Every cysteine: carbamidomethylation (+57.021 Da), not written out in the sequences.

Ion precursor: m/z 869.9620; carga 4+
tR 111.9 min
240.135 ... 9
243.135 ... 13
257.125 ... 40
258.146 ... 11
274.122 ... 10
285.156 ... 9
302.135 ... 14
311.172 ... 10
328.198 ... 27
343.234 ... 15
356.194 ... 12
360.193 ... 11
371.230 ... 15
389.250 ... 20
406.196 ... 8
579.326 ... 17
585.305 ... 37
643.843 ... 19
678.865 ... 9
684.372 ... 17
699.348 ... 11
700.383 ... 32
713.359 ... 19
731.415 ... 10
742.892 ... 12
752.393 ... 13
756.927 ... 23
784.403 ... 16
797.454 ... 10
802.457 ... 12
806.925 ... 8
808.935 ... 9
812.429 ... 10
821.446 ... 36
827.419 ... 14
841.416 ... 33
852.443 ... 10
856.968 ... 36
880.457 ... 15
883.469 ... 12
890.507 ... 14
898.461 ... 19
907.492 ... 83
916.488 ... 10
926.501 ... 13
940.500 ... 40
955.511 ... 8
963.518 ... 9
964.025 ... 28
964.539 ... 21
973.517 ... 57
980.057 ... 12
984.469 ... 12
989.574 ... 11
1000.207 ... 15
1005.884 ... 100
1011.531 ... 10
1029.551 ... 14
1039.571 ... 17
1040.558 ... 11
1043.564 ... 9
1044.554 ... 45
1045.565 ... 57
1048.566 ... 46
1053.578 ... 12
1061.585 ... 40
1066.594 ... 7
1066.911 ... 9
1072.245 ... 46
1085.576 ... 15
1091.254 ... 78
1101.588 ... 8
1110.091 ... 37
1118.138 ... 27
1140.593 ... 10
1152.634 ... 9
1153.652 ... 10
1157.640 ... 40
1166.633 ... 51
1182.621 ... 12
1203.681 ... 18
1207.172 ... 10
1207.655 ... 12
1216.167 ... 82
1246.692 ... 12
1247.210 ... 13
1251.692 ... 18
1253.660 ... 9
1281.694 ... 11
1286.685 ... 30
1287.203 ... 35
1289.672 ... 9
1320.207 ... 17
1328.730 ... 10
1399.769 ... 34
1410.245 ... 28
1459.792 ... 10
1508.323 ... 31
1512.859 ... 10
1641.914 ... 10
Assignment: IGVGAPVYM(ox)AAVLEYLTAEILELAGNAARDNKK
Match confidence: 0.99
Calculated monoisotopic mass: 3475.8385 Da | Precursor mass error: -5.6 ppm | Bonds covered: 20 of 32 | Source protein: Core histone macro-H2A.1 (MACROH2A1, O75367) | Neutral mass: 3475.819 Da | Residues the ladder does not order: I1-M9, A28-D30, N31-K33
Marked peaks: 243.14 -> internal-LE; 257.13 -> internal-NAA; 285.16 -> internal-GVGA; 302.14 -> internal-TAE; 356.19 -> internal-LAGN; 360.19 -> internal-PVY; 389.25 -> y3; 406.20 -> internal-LEY; 579.33 -> y11^2; 643.84 -> y12^2; 700.38 -> y13^2; 731.42 -> y6; 756.93 -> y14^2; 802.46 -> y7; 812.43 -> y15-18^2; 821.45 -> y15^2; 856.97 -> y16^2; 907.49 -> y17^2; 916.49 -> y8; 955.51 -> y9-18; 964.03 -> y18^2; 973.52 -> y9; 1044.55 -> y10; 1045.57 -> y19^2; 1101.59 -> y20-17^2; 1110.09 -> y20^2; 1140.59 -> y11-17; 1157.64 -> y11; 1166.63 -> y21^2; 1207.17 -> y22-18^2; 1207.66 -> y22-17^2; 1216.17 -> y22^2; 1251.69 -> y23^2; 1286.69 -> y12; 1287.20 -> y24^2; 1399.77 -> y13; 1512.86 -> y14; 1641.91 -> y15

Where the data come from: Species of origin: Homo sapiens. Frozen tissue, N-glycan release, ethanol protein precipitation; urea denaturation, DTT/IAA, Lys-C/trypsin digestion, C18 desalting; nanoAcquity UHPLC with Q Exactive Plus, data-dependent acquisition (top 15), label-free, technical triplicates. Sample details: material: lung tissue; clinical group: lung adenocarcinoma tumor; method: nanoLC-MS/MS, Q Exactive Plus, data-dependent, label-free. Protease: trypsin. The experiment used HCD for fragmentation.